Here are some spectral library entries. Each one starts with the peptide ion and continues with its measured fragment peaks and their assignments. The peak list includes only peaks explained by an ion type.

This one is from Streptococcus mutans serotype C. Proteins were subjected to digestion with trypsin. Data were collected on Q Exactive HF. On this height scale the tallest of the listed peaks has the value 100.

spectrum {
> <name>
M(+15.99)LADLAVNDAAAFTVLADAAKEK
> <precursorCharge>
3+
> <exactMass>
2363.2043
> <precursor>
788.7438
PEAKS
{197.129, 23} b2-CH4SO | {233.132, 100} a2 | {261.127, 68} b2 | {300.155, 37} internal-LAD | {332.163, 50} b3 | {447.190, 38} b4 | {546.323, 33} y5 | {631.312, 14} b6 | {661.346, 31} y6 | {732.387, 60} y7 |
{944.544, 40} y9 | {1045.594, 76} y10 | {1192.655, 49} y11 | {1263.693, 52} y12
}
Match confidence: 99%

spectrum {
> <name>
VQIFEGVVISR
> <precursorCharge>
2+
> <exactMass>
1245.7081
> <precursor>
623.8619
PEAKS
{86.097, 28} immonium L/I | {120.081, 21} immonium F | {175.119, 14} y1 | {200.139, 4} a2 | {211.107, 21} b2-NH3 | {228.134, 86} b2 | {262.152, 3} y2 | {341.220, 10} b3 | {375.235, 4} y3 | {474.305, 12} y4 |
{565.323, 6} y10-H2O++ | {630.393, 39} y6 | {759.434, 34} y7 | {906.502, 85} y8 | {1019.588, 100} y9 | {1130.612, 6} y10-NH3
}
Match confidence: 99%

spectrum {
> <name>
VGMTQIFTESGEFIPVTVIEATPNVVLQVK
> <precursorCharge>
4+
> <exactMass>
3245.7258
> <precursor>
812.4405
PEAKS
{246.181, 11} y2 | {280.165, 52} internal-PVT-H2O | {298.176, 41} internal-PVT | {311.171, 20} internal-PNV | {374.239, 12} y3 | {397.245, 37} internal-PVTV | {410.240, 12} internal-PNVV | {448.782, 29} y8++ | {487.323, 29} y4 | {510.330, 19} internal-PVTVI |
{517.243, 10} b5 | {586.392, 29} y5 | {630.327, 19} b6 | {639.374, 22} internal-PVTVIE | {651.381, 10} internal-PNVVLQ | {685.460, 12} y6 | {777.392, 14} b7 | {799.500, 14} y7 | {860.437, 9} b8-H2O | {896.557, 100} y8 |
{989.472, 9} b9-H2O | {997.606, 30} y9 | {1007.481, 10} b9 | {1068.641, 32} y10 | {1179.672, 10} y11-H2O | {1197.684, 42} y11 | {1262.573, 10} b12-H2O | {1280.582, 36} b12 | {1310.767, 26} y12 | {1427.646, 16} b13 |
{1510.878, 11} y14
}
Match confidence: 99%